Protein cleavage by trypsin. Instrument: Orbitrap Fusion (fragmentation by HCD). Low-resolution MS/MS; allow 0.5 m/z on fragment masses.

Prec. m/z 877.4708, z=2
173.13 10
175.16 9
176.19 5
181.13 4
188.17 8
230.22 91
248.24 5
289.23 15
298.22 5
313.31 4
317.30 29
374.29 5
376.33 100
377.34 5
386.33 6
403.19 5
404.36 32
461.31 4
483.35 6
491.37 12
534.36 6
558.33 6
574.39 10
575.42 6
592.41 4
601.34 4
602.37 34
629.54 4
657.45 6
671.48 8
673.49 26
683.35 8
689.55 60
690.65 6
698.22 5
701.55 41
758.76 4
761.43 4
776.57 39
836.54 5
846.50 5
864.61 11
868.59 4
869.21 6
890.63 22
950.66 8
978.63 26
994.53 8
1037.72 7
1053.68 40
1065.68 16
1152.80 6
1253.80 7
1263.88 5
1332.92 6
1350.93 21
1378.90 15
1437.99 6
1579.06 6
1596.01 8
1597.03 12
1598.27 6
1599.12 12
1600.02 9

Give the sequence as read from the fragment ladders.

Precursor m/z 877.4708 at 2+ works out to 1752.927 Da neutral mass.

y series, read from the C-terminus, starting from water plus a proton (19.018):
y2 491.37: +472.35 = a gap (could be D + K(+229.16), in either order)
y3 592.41: +101.04 = T
y4 689.55: +97.14 = P
y5 776.57: +87.02 = S
y6 890.63: +114.06 = N
y7 1053.68: +163.05 = Y
y8 1152.80: +99.12 = V
y9 1253.80: +101.00 = T
y10 1350.93: +97.13 = P
y11 1437.99: +87.06 = S
Whole peptide (MH+) minus the last y ion: 315.94 = S with the terminal +229.16

The b ladder begins at 1.007 (a proton) and is read from the N-terminus:
b1 317.30: +316.29 = S with the terminal +229.16
b2 404.36: +87.06 = S
b4 602.37: +198.01 = a gap (could be P + T, or V + V, in either order)
b5 701.55: +99.18 = V
b6 864.61: +163.06 = Y
b7 978.63: +114.02 = N
b8 1065.68: +87.05 = S
b10 1263.88: +198.20 = a gap (could be P + T, or V + V, in either order)
b11 1378.90: +115.02 = D
The gap from the last b ion to the whole peptide (MH+, less water) is 357.02, which corresponds to K(+229.16)

Answer: the peptide is [+229.1629]-SSPTVYNSPTDK[+229.1629], with calculated mass 1752.930 Da.

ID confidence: 99%
Annotation: 376.33 [a2 or y1] | 689.55 [y4] | 701.55 [b5] | 1053.68 [y7] | 776.57 [y5] | 602.37 [b4] | 404.36 [b2] | 317.30 [b1] | 978.63 [b7] | 673.49 [a5] | 890.63 [y6] | 1350.93 [y10] | 1065.68 [b8] | 1378.90 [b11] | 289.23 [a1] | 491.37 [y2] | 864.61 [b6] | 574.39 [a4 or y3-H2O] | 950.66 [a7] | 671.48 [y4-H2O] | 1253.80 [y9] | 1037.72 [a8] | 690.65 [y4 isotope] | 1152.80 [y8] | 483.35 [b3-H2O] | 1437.99 [y11] | 1332.92 [y10-H2O] | 386.33 [b2-H2O] | 846.50 [b6-H2O] | 1263.88 [b10] | 836.54 [a6] | 592.41 [y3] | 868.59 [p-H2O++]